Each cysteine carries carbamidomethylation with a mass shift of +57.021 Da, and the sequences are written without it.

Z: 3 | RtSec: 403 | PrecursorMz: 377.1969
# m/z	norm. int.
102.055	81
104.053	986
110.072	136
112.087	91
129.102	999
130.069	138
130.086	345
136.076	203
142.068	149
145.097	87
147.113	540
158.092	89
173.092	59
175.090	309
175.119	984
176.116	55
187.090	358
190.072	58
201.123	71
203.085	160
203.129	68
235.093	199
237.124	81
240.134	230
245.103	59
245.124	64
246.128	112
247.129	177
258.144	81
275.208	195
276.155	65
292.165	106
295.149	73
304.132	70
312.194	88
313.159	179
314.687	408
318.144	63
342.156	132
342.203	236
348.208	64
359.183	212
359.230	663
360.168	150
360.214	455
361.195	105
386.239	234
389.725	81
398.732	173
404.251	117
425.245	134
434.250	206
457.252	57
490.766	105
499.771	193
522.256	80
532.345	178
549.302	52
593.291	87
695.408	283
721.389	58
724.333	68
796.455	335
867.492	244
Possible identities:
1) MMATYKEKK: very high
Mods: none
Elemental formula: C49H84N12O14S2
Error: +1.5 ppm
Share of listed intensity explained: 47%
Bond coverage: 8 of 8
Neutral mass: 1128.569 Da
Residues whose order the peaks leave open: none
Peak identities:
* 147.113 = y1
* 275.208 = y2
* 404.251 = y3
* 532.345 = y4
* 695.408 = y5
* 348.208 = y5^2
* 796.455 = y6
* 398.732 = y6^2
* 867.492 = y7
* 434.250 = y7^2
* 499.771 = y8^2
* 129.102 = y1-H2O
* 130.086 = y1-NH3
* 386.239 = y3-H2O
* 389.725 = y6-H2O^2
* 425.245 = y7-H2O^2
* 490.766 = y8-H2O^2
* 235.093 = a2
* 304.132 = int MAT
* 522.256 = int TYKE
* 549.302 = int YKEK
* 102.055 = Imm-E
* 104.053 = Imm-M
* 136.076 = Imm-Y

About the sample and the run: The sample comes from Homo sapiens. Sample conditions: material: right atrium biopsy; clinical group: mitral valve regurgitation; fraction: 6. Enzyme: trypsin. Measured on Q Exactive (HCD).